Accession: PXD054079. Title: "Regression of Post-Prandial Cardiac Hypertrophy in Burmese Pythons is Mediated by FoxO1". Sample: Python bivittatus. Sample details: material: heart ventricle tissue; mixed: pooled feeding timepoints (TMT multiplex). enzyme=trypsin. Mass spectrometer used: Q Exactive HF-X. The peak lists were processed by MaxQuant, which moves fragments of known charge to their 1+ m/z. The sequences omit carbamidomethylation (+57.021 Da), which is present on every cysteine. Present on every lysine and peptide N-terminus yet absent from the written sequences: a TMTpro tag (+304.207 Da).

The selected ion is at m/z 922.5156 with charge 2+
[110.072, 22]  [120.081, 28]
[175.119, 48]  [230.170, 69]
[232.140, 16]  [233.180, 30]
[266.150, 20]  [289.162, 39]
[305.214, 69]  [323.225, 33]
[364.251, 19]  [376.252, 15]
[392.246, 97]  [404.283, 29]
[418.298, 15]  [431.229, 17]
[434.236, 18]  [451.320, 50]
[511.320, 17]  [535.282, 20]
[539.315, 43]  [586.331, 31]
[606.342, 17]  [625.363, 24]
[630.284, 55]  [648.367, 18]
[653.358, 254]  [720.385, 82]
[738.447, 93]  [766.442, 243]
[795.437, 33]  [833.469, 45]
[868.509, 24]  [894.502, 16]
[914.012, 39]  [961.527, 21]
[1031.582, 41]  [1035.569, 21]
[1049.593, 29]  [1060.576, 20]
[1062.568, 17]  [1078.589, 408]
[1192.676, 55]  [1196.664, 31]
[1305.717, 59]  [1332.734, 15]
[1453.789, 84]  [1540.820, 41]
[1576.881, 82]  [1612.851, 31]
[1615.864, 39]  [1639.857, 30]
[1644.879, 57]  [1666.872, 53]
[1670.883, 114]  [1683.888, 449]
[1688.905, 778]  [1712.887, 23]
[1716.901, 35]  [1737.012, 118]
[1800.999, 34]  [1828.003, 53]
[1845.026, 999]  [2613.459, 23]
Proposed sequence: SFNIPSVFLTTTGR (confident)
Precursor error: +0.1 ppm | Cleavages seen: 11 of 13 | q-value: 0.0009 | Organism: Python bivittatus | Neutral mass: 1843.017 Da
Identified fragments: F immonium = 120.081 | y1 = 175.119 | y2 = 232.140 | intact tag = 305.214 | a1 = 364.251 | b1 = 392.246 | int PSVF = 431.229 | y4 = 434.236 | a2 = 511.320 | y5 = 535.282 | b2 = 539.315 | a3 = 625.363 | y6 = 648.367 | b3 = 653.358 | a4 = 738.447 | b4 = 766.442 | y7 = 795.437 | y8 = 894.502 | b7-18 = 1031.582 | b7 = 1049.593 | y10-18 = 1060.576 | y10 = 1078.589 | b8 = 1196.664 | y12 = 1305.717